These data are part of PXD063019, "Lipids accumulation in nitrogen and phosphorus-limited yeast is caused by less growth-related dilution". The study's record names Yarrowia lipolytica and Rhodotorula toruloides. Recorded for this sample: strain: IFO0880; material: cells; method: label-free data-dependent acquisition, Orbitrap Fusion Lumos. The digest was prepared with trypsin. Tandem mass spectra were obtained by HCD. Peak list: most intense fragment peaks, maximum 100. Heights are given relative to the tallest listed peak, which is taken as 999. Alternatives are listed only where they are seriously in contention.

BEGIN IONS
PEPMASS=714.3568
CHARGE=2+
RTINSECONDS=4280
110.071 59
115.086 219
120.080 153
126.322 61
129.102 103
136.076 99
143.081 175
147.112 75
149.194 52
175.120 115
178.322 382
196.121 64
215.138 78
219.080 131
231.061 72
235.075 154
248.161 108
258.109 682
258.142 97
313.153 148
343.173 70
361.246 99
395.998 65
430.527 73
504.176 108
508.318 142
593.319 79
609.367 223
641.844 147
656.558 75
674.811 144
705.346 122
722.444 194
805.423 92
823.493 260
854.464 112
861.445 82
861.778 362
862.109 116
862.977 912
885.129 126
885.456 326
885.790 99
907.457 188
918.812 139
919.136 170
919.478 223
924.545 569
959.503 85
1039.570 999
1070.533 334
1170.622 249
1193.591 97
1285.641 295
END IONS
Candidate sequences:
#1 AADMDTTITFLTK 0.99
Modified residues: none
Precursor error: -1.6 ppm
Bond coverage: 11 of 12
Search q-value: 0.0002
Observed mass: 1426.699 Da
Fragment ions:
147.11,y1
248.16,y2
361.25,y3
508.32,y4
609.37,y5
722.44,y6
823.49,y7
924.55,y8
1039.57,y9
1170.62,y10
1285.64,y11
143.08,b2
258.11,b3
504.18,b5
129.10,y1-H2O
115.09,a2
705.35,precursor-H2O++
215.14,internal TI
120.08,imm(F)